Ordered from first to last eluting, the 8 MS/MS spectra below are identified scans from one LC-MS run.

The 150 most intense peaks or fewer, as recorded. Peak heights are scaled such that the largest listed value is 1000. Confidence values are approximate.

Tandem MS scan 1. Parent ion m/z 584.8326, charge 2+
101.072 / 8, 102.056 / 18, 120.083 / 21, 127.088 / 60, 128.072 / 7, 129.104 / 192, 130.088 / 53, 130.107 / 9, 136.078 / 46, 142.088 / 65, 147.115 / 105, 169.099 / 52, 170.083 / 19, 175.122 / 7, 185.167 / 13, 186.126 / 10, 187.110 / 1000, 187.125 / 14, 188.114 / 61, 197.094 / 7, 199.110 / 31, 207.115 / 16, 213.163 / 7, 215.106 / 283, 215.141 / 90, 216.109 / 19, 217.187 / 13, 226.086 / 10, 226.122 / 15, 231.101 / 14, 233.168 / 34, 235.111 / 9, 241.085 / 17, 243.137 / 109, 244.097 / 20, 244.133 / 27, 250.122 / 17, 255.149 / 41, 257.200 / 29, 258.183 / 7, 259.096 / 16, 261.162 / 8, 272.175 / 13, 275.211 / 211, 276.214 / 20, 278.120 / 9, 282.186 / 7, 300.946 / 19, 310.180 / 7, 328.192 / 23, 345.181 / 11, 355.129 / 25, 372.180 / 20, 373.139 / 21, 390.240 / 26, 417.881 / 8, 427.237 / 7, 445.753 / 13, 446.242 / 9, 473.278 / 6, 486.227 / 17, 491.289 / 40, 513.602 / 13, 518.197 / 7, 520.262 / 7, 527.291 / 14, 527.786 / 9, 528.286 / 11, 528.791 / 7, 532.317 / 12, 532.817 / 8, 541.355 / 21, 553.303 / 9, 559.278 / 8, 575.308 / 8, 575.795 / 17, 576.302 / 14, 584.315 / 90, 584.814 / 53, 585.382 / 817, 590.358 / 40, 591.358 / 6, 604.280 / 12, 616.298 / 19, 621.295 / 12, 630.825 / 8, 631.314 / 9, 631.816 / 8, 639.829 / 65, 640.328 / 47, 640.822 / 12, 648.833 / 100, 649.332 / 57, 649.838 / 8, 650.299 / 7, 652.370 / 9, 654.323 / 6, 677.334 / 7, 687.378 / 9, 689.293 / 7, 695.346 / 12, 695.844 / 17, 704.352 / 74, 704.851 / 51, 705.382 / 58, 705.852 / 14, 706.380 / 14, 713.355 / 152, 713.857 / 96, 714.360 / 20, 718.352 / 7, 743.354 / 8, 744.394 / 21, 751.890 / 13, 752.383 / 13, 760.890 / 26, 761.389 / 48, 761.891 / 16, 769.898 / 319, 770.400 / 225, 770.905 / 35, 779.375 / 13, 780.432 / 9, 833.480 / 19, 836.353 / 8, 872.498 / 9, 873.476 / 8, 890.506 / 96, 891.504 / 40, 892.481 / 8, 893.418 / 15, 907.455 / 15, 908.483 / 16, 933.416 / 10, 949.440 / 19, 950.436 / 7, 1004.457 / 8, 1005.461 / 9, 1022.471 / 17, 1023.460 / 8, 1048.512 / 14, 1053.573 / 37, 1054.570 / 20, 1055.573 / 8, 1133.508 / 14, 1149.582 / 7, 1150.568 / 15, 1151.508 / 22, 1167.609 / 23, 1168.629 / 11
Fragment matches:
147.115: y1 +K
275.211: y2 +K
390.240: y3 +D
553.303: y4 +Y
652.370: y5 +V
780.432: y6 +Q
528.286: y8 2+ +FQ
261.162: b2 +LF
129.104: y1-H2O
130.088: y1-NH3
257.200: y2-H2O
258.183: y2-NH3
446.242: y7-NH3 2+
233.168: a2
101.072: immonium Q
120.083: immonium F
136.078: immonium Y
130.107: y1-H2O iso1
276.214: y2 iso1
528.791: y8 2+ iso1
Proposed peptides:
* LFQQVYDKK: 0.90
Formula: C55H85N13O15
Precursor mass error: +18.7 ppm
Neutral mass: 1167.651 Da
Probably mixed in: DVLEENYGKDVTDKK, charge 3, m/z 584.97; its peaks: b2 215.106, b3 328.192, y4 491.289, y5 590.358, y6 705.382, y7 833.480, y8 890.506, b9 1048.512, y9 1053.573, y10 1167.609

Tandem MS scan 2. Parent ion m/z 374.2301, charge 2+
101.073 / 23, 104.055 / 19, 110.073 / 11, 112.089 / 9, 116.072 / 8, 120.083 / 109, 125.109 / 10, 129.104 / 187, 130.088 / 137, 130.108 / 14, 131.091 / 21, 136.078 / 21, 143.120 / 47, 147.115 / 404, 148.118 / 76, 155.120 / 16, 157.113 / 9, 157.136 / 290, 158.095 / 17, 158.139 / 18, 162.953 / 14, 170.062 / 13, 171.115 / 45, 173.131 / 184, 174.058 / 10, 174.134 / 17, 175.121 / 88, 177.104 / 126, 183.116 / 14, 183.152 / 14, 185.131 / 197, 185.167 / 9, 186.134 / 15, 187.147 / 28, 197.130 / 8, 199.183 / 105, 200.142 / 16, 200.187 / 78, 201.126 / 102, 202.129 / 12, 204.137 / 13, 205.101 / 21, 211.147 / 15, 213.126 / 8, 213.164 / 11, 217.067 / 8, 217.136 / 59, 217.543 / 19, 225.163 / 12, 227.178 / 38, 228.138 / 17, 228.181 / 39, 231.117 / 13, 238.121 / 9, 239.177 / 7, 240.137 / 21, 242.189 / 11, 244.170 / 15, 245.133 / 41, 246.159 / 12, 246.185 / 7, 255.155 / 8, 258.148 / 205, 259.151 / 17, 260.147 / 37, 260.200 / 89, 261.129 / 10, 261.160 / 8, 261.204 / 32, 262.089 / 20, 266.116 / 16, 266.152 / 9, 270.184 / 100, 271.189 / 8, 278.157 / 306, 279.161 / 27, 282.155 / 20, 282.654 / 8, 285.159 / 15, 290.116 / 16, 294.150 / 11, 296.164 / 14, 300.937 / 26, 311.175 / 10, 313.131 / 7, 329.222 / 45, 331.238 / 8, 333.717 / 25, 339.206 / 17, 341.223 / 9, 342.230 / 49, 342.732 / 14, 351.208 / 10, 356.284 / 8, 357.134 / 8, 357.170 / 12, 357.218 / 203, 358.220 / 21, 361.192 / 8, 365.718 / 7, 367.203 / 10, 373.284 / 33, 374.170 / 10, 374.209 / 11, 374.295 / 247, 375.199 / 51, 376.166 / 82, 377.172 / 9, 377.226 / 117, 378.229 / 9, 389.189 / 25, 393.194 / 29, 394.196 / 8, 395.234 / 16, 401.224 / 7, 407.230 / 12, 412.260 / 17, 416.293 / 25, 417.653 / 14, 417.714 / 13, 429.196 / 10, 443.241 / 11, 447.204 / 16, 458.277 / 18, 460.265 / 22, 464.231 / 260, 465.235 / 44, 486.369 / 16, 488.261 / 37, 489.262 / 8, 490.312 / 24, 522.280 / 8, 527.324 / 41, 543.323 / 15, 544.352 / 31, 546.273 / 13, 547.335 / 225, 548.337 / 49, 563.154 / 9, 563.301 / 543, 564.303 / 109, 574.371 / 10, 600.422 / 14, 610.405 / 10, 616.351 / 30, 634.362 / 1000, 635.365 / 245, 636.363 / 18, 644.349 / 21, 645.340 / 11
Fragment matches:
147.115: y1 +K
278.157: y2 +M
377.226: y3 +V
490.312: y4 +L
547.335: y5 +G
634.362: y6 +S
201.126: b2 +IS
258.148: b3 +G
129.104: y1-H2O
130.088: y1-NH3
260.147: y2-H2O
261.129: y2-NH3
616.351: y6-H2O
183.116: b2-H2O
240.137: b3-H2O
173.131: a2
365.718: prec-NH3 2+
143.120: internal GL-CO
171.115: internal GL
185.167: internal LV-CO
213.164: internal LV
231.117: internal VM
270.184: internal GLV
357.218: internal SGLV
401.224: internal GLVM
104.055: immonium M
130.108: y1-H2O iso1
131.091: y1-NH3 iso1
148.118: y1 iso1
174.134: a2 iso1
202.129: b2 iso1
259.151: b3 iso1
271.189: internal GLV iso1
279.161: y2 iso1
358.220: internal SGLV iso1
378.229: y3 iso1
548.337: y5 iso1
635.365: y6 iso1
636.363: y6 iso2
Proposed peptides:
* ISGLVMK: 0.99
Formula: C33H62N8O9S
Precursor mass error: +12.8 ppm
Neutral mass: 746.446 Da

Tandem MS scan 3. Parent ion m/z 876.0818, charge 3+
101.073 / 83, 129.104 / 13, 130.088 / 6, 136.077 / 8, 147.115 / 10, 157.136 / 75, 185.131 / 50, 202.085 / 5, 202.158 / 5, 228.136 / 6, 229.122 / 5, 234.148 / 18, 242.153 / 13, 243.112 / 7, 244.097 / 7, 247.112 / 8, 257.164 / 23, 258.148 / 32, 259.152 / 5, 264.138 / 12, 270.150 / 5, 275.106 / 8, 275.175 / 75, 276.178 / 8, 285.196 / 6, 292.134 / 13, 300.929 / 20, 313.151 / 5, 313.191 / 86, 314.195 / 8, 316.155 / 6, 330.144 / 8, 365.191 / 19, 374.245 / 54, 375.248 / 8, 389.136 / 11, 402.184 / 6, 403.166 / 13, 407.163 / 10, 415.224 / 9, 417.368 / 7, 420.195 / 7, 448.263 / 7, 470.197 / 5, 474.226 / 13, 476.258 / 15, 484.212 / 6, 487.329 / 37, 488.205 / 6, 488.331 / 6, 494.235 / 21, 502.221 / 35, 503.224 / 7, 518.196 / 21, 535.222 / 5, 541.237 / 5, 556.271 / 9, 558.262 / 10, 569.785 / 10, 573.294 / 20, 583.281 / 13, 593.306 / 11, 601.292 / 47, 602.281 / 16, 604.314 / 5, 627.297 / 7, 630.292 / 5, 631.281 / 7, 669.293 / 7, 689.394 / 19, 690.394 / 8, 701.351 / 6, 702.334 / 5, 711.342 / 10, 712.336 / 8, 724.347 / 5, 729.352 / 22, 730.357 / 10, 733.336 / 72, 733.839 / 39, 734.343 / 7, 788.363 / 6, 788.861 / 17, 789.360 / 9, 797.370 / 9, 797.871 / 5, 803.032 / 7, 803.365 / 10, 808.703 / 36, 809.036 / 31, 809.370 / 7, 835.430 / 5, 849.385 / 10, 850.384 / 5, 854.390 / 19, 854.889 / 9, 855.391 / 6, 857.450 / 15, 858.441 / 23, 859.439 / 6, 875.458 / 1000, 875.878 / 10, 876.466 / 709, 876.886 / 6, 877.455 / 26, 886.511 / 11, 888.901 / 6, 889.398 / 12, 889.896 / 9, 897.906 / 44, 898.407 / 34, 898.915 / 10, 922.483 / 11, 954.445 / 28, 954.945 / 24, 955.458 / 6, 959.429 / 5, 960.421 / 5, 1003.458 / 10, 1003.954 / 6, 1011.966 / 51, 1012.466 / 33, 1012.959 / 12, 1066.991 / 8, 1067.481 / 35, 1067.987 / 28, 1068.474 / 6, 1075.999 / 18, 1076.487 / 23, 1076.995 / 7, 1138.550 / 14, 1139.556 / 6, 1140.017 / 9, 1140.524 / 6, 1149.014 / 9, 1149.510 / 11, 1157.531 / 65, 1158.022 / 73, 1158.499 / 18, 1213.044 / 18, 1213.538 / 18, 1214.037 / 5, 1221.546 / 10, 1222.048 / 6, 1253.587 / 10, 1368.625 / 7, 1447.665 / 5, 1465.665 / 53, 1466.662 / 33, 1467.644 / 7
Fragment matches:
147.115: y1 +K
234.148: y2 +S
365.191: y3 +M
494.235: y4 +E
593.306: y5 +V
835.430: y7 +NK
922.483: y8 +S
1138.550: y10 +SE
569.785: y10 2+
1253.587: y11 +D
627.297: y11 2+
1368.625: y12 +D
1465.665: y13 +P
733.336: y13 2+
797.370: y14 2+ +Q
854.390: y15 2+ +N
897.906: y16 2+ +S
954.445: y17 2+ +L
1011.966: y18 2+ +D
1075.999: y19 2+ +Q
1157.531: y20 2+ +Y
1221.546: y21 2+ +Q
185.131: b2 +AL
313.191: b3 +Q
476.258: b4 +Y
604.314: b5 +Q
1066.991: b19 2+
129.104: y1-H2O
130.088: y1-NH3
1447.665: y13-H2O
788.363: y14-H2O 2+
788.861: y14-NH3 2+
888.901: y16-H2O 2+
889.398: y16-NH3 2+
1003.458: y18-NH3 2+
1067.481: y19-NH3 2+
1149.014: y20-NH3 2+
1213.044: y21-NH3 2+
157.136: a2
285.196: a3
448.263: a4
202.085: internal SN
229.122: internal DL
242.153: internal LQ
243.112: internal NQ
244.097: internal QD
264.138: internal QY-CO
292.134: internal QY
316.155: internal DLS
330.144: internal SNQ
407.163: internal YQD
420.195: internal QYQ
535.222: internal QYQD
101.073: immonium Q
136.077: immonium Y
314.195: b3 iso1
733.839: y13 2+ iso1
734.343: y13 2+ iso2
789.360: y14-NH3 2+ iso1
797.871: y14 2+ iso1
854.889: y15 2+ iso1
855.391: y15 2+ iso2
889.896: y16-NH3 2+ iso1
898.407: y16 2+ iso1
898.915: y16 2+ iso2
954.945: y17 2+ iso1
1003.954: y18-NH3 2+ iso1
1012.466: y18 2+ iso1
1067.987: y19-NH3 2+ iso1
1139.556: y10 iso1
1149.510: y20-NH3 2+ iso1
1213.538: y21-NH3 2+ iso1
1214.037: y21-NH3 2+ iso2
1222.048: y21 2+ iso1
1466.662: y13 iso1
Proposed peptides:
* ALQYQDLSNQPDDSESNKVEMSK: 0.99
Formula: C108H172N30O44S
Precursor mass error: +14.1 ppm
Neutral mass: 2625.224 Da

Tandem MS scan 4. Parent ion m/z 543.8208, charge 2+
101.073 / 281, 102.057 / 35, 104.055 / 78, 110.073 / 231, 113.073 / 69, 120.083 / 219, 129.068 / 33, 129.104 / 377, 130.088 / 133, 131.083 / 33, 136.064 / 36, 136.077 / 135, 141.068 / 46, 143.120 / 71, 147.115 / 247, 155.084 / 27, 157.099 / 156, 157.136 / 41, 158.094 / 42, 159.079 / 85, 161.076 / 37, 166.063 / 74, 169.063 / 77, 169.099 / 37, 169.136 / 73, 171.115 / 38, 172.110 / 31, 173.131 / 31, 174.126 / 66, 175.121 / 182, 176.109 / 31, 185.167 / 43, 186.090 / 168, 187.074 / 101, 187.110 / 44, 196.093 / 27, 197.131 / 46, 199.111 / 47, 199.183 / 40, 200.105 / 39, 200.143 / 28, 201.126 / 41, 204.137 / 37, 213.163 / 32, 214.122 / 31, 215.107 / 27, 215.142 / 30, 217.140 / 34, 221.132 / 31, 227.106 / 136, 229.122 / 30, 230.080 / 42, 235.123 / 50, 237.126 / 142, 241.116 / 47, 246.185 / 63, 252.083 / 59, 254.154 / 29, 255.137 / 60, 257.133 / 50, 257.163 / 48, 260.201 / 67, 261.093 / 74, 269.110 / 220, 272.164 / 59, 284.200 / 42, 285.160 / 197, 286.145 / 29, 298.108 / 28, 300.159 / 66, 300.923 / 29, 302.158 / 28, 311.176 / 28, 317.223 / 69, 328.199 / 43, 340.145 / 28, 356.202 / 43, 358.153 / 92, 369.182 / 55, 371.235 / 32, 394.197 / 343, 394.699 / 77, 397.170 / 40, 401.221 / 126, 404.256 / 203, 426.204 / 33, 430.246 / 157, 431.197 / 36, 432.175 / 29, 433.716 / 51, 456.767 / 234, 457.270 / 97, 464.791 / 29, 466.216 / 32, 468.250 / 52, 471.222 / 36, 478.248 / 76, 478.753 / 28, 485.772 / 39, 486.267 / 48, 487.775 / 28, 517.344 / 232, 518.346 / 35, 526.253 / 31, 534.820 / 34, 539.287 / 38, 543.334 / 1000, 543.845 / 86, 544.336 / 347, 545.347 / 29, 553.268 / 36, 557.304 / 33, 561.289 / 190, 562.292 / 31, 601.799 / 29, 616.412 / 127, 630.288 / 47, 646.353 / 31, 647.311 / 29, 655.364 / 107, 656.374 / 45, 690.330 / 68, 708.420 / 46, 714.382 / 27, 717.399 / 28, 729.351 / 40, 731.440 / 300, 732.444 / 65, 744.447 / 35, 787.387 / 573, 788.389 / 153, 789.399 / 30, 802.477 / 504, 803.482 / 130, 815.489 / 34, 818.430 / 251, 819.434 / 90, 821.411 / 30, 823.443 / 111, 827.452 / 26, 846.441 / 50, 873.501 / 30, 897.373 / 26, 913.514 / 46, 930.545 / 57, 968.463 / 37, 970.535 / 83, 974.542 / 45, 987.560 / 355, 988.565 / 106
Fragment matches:
147.115: y1 +K
246.185: y2 +V
317.223: y3 +A
404.256: y4 +S
517.344: y5 +L
616.412: y6 +V
731.440: y7 +D
802.477: y8 +A
930.545: y9 +Q
987.560: y10 +G
157.099: b2 +VG
285.160: b3 +Q
471.222: b5 +AD
130.088: y1-NH3
913.514: y9-NH3
456.767: y9-H2O 2+
970.535: y10-NH3
485.772: y10-NH3 2+
553.268: b6-NH3
823.443: b9-H2O
129.104: a2
257.163: a3
286.145: internal ADV
371.235: internal VLSA
101.073: immonium Q
457.270: y9-H2O 2+ iso1
518.346: y5 iso1
732.444: y7 iso1
803.482: y8 iso1
988.565: y10 iso1
Proposed peptides:
* VGQADVLSAVK: 0.99
Formula: C47H83N13O16
Precursor mass error: +17.4 ppm
Neutral mass: 1085.627 Da
Probably mixed in: SALAHSFIIK, charge 2, m/z 543.83; its peaks: b2 159.079, y2 260.201, b3 272.164, y6 744.447, y7 815.489, b8 827.452

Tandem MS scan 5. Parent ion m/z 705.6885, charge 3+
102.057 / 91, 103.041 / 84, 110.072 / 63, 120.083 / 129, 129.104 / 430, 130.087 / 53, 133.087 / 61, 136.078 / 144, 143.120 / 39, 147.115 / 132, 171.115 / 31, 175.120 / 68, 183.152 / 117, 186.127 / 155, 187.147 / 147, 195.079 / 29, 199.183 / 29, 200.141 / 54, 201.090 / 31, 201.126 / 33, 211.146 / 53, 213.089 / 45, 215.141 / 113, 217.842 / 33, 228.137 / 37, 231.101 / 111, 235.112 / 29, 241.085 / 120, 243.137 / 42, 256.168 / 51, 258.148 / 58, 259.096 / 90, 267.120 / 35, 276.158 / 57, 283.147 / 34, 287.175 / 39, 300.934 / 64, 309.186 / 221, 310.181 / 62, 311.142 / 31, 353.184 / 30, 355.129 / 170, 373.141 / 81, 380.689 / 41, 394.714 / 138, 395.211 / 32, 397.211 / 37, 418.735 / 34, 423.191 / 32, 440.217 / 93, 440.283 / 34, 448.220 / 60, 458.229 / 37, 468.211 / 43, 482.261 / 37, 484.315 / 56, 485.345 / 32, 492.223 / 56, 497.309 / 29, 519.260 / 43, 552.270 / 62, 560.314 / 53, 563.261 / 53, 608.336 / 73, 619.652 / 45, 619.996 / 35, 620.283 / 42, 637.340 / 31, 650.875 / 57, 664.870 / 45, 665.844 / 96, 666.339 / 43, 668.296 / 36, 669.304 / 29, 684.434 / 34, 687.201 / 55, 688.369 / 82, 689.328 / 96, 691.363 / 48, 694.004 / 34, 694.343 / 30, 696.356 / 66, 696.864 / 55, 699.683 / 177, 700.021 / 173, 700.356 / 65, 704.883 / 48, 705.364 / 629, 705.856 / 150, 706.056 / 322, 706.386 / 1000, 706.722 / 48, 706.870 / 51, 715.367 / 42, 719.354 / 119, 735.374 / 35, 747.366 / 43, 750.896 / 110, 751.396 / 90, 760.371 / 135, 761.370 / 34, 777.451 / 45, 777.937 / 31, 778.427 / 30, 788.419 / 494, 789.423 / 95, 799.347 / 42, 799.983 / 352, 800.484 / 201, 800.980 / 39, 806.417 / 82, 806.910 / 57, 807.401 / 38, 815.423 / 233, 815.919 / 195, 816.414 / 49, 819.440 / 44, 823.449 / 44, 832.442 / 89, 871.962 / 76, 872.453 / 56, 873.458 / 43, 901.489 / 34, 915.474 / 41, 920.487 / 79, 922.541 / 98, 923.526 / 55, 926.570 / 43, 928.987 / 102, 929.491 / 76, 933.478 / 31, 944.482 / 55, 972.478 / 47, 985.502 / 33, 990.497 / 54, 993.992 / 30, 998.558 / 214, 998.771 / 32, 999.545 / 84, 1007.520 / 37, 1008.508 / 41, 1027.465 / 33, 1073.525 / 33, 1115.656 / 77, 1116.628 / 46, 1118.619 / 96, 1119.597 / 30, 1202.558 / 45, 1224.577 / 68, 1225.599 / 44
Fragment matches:
147.115: y1 +K
276.158: y2 +E
552.270: y4 +FE
689.328: y5 +H
760.371: y6 +A
380.689: y6 2+
944.482: y8 +AI
1073.525: y9 +E
1202.558: y10 +E
665.844: y11 2+ +K
715.367: y12 2+ +V
750.896: y13 2+ +A
815.423: y14 2+ +E
871.962: y15 2+ +I
928.987: y16 2+ +N
259.096: b2 +EE
373.141: b3 +N
129.104: y1-H2O
130.087: y1-NH3
258.148: y2-H2O
806.417: y14-H2O 2+
920.487: y16-NH3 2+
241.085: b2-H2O
355.129: b3-H2O
468.211: b4-H2O
668.296: b6-H2O
1224.577: b11-H2O
102.057: a1
231.101: a2
699.683: prec-H2O 3+
256.168: internal AIA
458.229: internal KEEA
110.072: immonium H
120.083: immonium F
669.304: b6-H2O iso1
700.021: prec-H2O 3+ iso1
700.356: prec-H2O 3+ iso2
751.396: y13 2+ iso1
761.370: y6 iso1
815.919: y14 2+ iso1
816.414: y14 2+ iso2
929.491: y16 2+ iso1
Proposed peptides:
* EENIEAVKEEAIAHFEEK: 0.99
Formula: C92H143N23O34
Precursor mass error: +12.7 ppm
Neutral mass: 2114.044 Da

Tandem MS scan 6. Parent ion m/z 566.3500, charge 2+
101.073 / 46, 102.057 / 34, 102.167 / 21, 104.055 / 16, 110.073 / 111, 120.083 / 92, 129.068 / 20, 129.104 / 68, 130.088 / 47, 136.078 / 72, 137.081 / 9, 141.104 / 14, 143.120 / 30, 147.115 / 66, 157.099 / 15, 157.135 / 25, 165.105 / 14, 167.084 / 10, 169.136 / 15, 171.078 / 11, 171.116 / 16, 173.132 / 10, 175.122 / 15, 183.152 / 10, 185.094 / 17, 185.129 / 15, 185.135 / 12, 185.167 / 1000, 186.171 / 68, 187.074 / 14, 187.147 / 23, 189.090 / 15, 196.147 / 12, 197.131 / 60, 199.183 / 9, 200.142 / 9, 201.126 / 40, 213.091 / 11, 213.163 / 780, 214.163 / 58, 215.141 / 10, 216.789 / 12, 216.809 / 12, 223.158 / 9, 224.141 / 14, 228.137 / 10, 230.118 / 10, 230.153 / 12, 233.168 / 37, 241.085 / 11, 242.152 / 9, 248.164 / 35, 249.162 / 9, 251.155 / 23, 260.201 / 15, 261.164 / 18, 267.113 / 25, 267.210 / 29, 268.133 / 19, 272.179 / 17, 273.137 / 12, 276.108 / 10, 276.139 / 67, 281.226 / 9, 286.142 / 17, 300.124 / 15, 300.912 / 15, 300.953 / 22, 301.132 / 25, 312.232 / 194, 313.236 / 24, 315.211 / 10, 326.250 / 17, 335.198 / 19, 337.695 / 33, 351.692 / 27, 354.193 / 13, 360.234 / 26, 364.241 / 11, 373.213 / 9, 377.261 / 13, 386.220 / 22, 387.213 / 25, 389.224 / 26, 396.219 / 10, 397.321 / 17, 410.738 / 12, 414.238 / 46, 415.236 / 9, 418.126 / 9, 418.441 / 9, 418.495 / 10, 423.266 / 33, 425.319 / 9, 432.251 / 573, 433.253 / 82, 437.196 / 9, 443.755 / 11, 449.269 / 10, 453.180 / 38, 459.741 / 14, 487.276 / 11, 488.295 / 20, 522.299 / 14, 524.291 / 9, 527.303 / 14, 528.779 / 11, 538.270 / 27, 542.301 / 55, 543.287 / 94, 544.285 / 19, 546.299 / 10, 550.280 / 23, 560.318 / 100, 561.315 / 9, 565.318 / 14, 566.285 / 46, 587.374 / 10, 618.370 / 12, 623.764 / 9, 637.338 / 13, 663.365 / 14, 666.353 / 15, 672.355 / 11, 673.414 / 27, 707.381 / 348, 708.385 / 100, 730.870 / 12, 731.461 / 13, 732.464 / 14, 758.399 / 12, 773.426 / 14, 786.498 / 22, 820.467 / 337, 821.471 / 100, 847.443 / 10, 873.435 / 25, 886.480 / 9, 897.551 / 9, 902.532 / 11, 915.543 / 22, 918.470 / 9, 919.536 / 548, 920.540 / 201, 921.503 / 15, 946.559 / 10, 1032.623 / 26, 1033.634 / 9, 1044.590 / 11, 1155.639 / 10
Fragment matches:
147.115: y1 +K
248.164: y2 +T
335.198: y3 +S
432.251: y4 +P
707.381: y6 +FQ
354.193: y6 2+
820.467: y7 +L
410.738: y7 2+
919.536: y8 +V
1032.623: y9 +I
213.163: b2 +VI
312.232: b3 +V
425.319: b4 +L
129.104: y1-H2O
130.088: y1-NH3
230.153: y2-H2O
414.238: y4-H2O
542.301: y5-H2O
543.287: y5-NH3
185.167: a2
397.321: a4
157.099: internal PS-CO
167.084: internal PS-H2O
171.078: internal ST-H2O
185.094: internal PS
189.090: internal ST
233.168: internal LF-CO
261.164: internal LF
268.133: internal PST-H2O
276.139: internal FQ
286.142: internal PST
326.250: internal IVL
360.234: internal VLF
389.224: internal LFQ
488.295: internal VLFQ
101.073: immonium Q
120.083: immonium F
186.171: a2 iso1
214.163: b2 iso1
313.236: b3 iso1
433.253: y4 iso1
544.285: y5-NH3 iso1
708.385: y6 iso1
821.471: y7 iso1
920.540: y8 iso1
1033.634: y9 iso1
Proposed peptides:
* VIVLFQPSTK: 0.99
Formula: C54H90N12O14
Precursor mass error: +13.7 ppm
Neutral mass: 1130.685 Da
Probably mixed in: QIINNHAISTQEELLHYLK, charge 4, m/z 566.81; its peaks: b2 242.152, y2 260.201, y3 423.266, y5 673.414, y6 786.498, y7 915.543, y8 1044.590

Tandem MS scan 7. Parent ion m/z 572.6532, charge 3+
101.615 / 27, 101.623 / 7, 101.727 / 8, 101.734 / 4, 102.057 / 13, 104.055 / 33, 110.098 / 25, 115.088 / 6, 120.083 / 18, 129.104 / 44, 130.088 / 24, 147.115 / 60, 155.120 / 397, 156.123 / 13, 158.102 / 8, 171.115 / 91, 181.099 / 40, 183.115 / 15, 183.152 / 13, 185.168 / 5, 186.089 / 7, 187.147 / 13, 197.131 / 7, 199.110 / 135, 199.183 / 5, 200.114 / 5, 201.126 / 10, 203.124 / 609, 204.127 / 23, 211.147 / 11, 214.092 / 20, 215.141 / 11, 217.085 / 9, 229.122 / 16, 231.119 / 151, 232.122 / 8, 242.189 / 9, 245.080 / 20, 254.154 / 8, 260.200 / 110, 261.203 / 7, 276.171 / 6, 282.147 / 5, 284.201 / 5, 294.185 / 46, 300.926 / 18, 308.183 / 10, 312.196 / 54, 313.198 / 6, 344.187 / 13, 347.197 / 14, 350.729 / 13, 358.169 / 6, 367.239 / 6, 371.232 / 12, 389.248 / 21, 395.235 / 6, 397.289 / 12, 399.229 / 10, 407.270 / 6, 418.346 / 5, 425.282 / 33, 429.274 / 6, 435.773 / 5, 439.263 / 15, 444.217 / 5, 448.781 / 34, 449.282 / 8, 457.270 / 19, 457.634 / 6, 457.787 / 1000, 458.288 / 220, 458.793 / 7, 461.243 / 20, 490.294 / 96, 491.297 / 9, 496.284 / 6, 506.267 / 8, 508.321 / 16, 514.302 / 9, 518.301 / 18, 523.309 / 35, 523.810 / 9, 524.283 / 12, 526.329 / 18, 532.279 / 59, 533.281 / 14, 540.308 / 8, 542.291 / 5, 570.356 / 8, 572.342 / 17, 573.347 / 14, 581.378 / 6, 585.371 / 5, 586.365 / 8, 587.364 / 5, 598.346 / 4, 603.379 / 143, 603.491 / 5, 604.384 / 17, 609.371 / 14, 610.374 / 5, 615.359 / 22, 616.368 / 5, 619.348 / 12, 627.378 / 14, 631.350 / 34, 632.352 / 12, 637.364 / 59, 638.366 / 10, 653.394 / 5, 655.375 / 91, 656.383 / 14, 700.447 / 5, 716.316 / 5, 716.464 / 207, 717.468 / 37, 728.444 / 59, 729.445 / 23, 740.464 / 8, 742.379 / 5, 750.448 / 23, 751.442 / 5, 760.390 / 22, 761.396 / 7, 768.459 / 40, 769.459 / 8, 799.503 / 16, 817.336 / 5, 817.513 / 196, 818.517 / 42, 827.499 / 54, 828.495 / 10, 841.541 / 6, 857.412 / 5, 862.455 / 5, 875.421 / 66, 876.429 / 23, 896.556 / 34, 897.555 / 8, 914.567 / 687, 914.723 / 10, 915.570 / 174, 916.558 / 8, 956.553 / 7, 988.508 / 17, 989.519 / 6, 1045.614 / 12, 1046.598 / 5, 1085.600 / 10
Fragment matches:
147.115: y1 +K
347.197: y3 +AE
461.243: y4 +N
532.279: y5 +A
631.350: y6 +V
760.390: y7 +E
875.421: y8 +D
988.508: y9 +I
276.171: b2 +FK
518.301: b4 +IE
615.359: b5 +P
308.183: b5 2+
728.444: b6 +I
956.553: b8 +ID
1085.600: b9 +E
129.104: y1-H2O
130.088: y1-NH3
444.217: y4-NH3
742.379: y7-H2O
857.412: y8-H2O
542.291: y10-H2O 2+
619.348: b11-H2O 2+
587.364: a5
700.447: a6
102.057: immonium E
120.083: immonium F
533.281: y5 iso1
616.368: b5 iso1
632.352: y6 iso1
729.445: b6 iso1
761.396: y7 iso1
876.429: y8 iso1
989.519: y9 iso1
Proposed peptides:
* FKIEPIIDEVANAEK: 0.90
Formula: C78H126N18O25
Precursor mass error: +13.7 ppm
Neutral mass: 1714.938 Da
Probably mixed in: VMPTILTEIK, charge 2, m/z 572.84; its peaks: b2 231.119, y2 260.200, y3 389.248, y4 490.294, y5 603.379, y6 716.464, y7 817.513, y8 914.567, y9 1045.614

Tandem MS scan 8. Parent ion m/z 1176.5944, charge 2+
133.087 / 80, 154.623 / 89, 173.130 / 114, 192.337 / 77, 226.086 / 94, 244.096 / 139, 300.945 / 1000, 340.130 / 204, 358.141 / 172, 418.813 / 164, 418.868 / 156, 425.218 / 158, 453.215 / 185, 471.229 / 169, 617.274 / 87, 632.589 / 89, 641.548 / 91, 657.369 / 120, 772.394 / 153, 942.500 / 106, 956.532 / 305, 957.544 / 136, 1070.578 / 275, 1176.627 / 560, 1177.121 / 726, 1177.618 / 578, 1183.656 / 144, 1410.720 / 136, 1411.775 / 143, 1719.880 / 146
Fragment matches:
956.532: y8
1070.578: y9 +N
1183.656: y10 +L
1411.775: y12 +DL
244.096: b2 +EN
358.141: b3 +N
471.229: b4 +L
226.086: b2-H2O
340.130: b3-H2O
453.215: b4-H2O
957.544: y8 iso1
Proposed peptides:
* ENNLYC[Carbamidomethyl]FDLLNPVIEEIEK: 0.90
Formula: C105H162N24O35S
Precursor mass error: +16.5 ppm
Neutral mass: 2351.174 Da

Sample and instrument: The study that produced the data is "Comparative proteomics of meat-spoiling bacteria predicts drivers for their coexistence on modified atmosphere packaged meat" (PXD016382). Experimental condition: material: bacterial cells; medium: meat simulation medium; time: exponential growth phase. Protein cleavage by trypsin. Fragmentation was carried out by HCD, with Q Exactive HF-X as the instrument.